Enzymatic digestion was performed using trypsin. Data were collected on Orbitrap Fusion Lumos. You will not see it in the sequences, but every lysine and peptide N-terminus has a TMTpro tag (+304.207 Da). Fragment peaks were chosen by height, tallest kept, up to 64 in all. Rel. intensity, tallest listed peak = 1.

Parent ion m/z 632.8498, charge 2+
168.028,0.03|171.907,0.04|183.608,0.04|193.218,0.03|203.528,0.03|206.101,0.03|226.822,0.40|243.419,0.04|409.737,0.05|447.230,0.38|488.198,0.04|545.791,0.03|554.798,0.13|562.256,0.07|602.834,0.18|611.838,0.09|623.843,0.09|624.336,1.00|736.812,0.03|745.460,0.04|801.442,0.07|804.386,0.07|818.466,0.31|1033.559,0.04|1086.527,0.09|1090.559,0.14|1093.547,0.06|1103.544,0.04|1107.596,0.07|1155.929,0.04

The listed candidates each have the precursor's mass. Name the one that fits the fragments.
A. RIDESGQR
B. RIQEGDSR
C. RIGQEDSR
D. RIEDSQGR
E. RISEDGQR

Candidate D: RIEDSQGR.

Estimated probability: 0.98
Labelled peaks:
409.737  b4++
447.230  y4+
545.791  b7++
562.256  y5+
623.843  precursor-H2O++
624.336  precursor-NH3++
801.442  b4-NH3+
804.386  y7+
818.466  b4+
1033.559  b6+